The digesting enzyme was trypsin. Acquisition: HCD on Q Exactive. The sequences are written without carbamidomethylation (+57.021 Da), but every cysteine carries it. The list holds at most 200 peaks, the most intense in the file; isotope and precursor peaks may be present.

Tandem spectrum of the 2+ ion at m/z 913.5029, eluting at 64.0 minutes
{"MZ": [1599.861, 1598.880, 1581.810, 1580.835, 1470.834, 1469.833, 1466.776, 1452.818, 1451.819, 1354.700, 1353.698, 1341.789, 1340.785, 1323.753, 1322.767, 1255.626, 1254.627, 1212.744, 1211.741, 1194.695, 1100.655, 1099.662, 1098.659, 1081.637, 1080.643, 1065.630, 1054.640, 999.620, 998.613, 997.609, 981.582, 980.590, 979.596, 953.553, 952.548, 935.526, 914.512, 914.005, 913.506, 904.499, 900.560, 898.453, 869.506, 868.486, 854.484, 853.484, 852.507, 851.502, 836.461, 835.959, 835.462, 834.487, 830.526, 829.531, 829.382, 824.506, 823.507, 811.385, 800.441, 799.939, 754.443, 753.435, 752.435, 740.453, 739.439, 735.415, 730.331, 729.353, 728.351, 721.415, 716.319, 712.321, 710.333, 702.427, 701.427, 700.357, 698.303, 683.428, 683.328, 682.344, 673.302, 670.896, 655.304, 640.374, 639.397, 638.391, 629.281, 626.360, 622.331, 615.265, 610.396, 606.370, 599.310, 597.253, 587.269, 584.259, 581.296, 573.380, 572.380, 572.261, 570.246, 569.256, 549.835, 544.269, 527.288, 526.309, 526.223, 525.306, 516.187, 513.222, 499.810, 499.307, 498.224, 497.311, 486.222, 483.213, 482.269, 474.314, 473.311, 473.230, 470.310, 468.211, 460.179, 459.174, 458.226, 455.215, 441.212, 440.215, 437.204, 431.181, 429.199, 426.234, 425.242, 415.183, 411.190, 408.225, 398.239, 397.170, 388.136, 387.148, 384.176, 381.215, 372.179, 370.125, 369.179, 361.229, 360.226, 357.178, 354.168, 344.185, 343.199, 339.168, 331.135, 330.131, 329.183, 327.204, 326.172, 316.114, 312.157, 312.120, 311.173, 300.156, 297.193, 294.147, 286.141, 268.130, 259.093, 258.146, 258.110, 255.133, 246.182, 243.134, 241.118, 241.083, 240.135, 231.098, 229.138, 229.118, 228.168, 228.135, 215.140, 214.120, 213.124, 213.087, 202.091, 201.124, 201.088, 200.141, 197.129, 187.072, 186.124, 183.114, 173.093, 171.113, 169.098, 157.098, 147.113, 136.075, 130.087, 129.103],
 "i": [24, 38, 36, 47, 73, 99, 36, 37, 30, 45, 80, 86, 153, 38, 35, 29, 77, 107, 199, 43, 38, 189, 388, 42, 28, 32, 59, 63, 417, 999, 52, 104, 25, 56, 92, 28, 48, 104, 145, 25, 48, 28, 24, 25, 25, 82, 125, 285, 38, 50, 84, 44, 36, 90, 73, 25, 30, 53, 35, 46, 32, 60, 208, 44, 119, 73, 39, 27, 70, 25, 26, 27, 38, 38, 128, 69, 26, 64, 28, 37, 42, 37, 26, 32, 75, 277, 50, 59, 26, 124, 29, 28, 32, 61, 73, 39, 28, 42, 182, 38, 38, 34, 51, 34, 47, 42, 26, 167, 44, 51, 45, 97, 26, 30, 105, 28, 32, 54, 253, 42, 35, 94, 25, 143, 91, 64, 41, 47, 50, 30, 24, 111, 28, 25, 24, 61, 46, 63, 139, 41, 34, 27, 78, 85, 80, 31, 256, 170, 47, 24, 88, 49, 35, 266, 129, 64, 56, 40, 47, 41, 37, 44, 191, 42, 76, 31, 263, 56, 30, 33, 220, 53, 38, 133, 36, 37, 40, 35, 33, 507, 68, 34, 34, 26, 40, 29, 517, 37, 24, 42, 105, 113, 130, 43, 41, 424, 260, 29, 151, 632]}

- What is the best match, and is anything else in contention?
  1. GVAEEELTPAKEVLNVK - 99%

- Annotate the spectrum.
  129.103: a2+; 130.087: y1-NH3+; 147.113: y1+; 157.098: b2+; 169.098: PA internal; 171.113: VA internal; 173.093: AE-CO internal; 186.124: NV-CO internal; 197.129: LT-H2O internal; 200.141: a3+; 201.088: AE internal; 201.124: EV-CO internal; 202.091: AE internal M+1; 214.120: NV internal; 215.140: LT internal; 228.135: b3+; 229.118: EV internal; 229.138: b3+ M+1; 231.098: EE-CO internal; 240.135: KE-H2O internal; 241.083: EE-H2O internal; 243.134: EL internal; 246.182: y2+; 258.146: KE internal; 259.093: EE internal; 297.193: PAK internal; 300.156: VAE internal; 312.120: AEE-H2O internal; 326.172: ELT-H2O internal; 327.204: VLN internal; 329.183: a4+; 330.131: AEE internal; 331.135: AEE internal M+1; 339.168: b4-H2O+; 343.199: y3-NH3+; 344.185: ELT internal; 354.168: EEL-H2O internal; 357.178: b4+; 360.226: y3+; 361.229: y3+ M+1; 370.125: EEE-H2O internal; 372.179: EEL internal; 388.136: EEE internal; 398.239: TPAK internal; 426.234: PAKE internal; 429.199: VAEE internal; 458.226: a5+; 459.174: AEEE internal; 460.179: AEEE internal M+1; 468.211: b5-H2O+; 473.230: EELT internal; 473.311: y4+; 474.314: y4+ M+1; 486.222: b5+; 499.307: y9++; 499.810: y9++ M+1; 525.306: PAKEV internal; 526.309: PAKEV internal M+1; 549.835: y10++; 572.380: y5+; 573.380: y5+ M+1; 587.269: a6+; 597.253: b6-H2O+; 606.370: y11++; 615.265: b6+; 638.391: PAKEVL internal; 639.397: PAKEVL internal M+1; 670.896: y12++; 700.357: a7+; 701.427: y6+; 702.427: y6+ M+1; 710.333: b7-H2O+; 728.351: b7+; 729.353: b7+ M+1; 735.415: y13++; 799.939: y14++; 800.441: y14++ M+1; 811.385: b8-H2O+; 835.462: y15++; 835.959: y15++ M+1; 836.461: y15++ M+2; 900.560: y8+; 904.499: p-H2O++; 913.506: p++; 914.005: p++ M+1; 914.512: p++ M+2; 979.596: y9-H2O+; 980.590: y9-NH3+; 997.609: y9+; 998.613: y9+ M+1; 999.620: y9+ M+2; 1080.643: y10-H2O+; 1081.637: y10-NH3+; 1098.659: y10+; 1099.662: y10+ M+1; 1211.741: y11+; 1212.744: y11+ M+1; 1254.627: b12+; 1255.626: b12+ M+1; 1322.767: y12-H2O+; 1323.753: y12-NH3+; 1340.785: y12+; 1341.789: y12+ M+1; 1353.698: b13+; 1354.700: b13+ M+1; 1451.819: y13-H2O+; 1452.818: y13-H2O+ M+1; 1466.776: b14+; 1469.833: y13+; 1470.834: y13+ M+1; 1580.835: b15+; 1598.880: y14+

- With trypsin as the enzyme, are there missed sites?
  Missed cleavage count: 1; located after K11.

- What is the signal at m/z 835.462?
  The peak at m/z 835.462 belongs to y15++, i.e. the last 15 residues (AEEELTPAKEVLNVK), charge 2+.